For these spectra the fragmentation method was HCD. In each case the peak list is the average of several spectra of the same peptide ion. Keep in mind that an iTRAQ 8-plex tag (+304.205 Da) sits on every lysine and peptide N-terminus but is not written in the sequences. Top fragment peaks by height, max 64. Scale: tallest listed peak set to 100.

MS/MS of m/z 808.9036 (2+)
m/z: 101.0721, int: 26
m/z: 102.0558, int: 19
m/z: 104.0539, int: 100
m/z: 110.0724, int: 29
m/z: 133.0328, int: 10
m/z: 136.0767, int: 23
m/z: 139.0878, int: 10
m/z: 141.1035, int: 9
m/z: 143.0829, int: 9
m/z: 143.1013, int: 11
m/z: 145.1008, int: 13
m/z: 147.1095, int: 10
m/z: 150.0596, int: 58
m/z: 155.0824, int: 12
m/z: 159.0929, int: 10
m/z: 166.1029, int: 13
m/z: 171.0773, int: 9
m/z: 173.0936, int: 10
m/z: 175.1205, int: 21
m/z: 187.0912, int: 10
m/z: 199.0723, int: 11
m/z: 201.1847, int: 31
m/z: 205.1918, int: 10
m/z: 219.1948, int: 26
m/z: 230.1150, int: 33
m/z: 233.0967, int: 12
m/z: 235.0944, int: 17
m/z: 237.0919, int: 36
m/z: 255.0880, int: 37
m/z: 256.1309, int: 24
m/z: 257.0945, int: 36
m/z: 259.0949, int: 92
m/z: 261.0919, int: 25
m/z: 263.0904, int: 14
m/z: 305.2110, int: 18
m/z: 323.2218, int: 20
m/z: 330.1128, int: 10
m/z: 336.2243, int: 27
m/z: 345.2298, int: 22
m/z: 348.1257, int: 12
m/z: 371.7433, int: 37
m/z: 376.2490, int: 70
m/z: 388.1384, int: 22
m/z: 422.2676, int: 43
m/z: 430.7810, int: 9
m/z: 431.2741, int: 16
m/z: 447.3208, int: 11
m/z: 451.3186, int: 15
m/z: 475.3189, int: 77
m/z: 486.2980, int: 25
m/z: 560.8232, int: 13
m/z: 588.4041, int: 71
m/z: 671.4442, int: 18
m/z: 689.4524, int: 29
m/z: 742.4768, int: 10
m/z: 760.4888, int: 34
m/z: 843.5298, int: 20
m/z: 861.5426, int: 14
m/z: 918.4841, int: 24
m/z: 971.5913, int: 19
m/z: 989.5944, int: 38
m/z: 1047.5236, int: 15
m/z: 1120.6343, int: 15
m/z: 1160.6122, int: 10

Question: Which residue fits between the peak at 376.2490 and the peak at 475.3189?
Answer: Subtraction gives 99.0699, which matches the residue mass of valine (V) (99.0684).

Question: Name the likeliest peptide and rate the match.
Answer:
#1 AVITATQMMESM (99%)

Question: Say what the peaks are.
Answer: 104.0539 -> imm. M, 475.3189 -> b2, 588.4041 -> b3, 376.2490 -> b1, 150.0596 -> y1, 989.5944 -> b7, 237.0919 -> y2, 760.4888 -> b5, 689.4524 -> b4, 101.0721 -> imm. Q, 843.5298 -> b6-18, 102.0558 -> imm. E, 971.5913 -> b7-18, 671.4442 -> b4-18, 305.2110 -> cleaved tag, 1120.6343 -> b8, 861.5426 -> b6, 348.1257 -> y3-18, 447.3208 -> a2, 742.4768 -> b5-18

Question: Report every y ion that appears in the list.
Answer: y1 and y2.

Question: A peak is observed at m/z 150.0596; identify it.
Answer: Peak at m/z 150.0596, assigned y1: the last residue (M), charge 1+.

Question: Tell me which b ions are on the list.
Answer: b1, b2, b3, b4, b5, b6, b7 and b8.

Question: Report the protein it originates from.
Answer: Pyruvate kinase II (pykA, P21599), residues 279 to 290.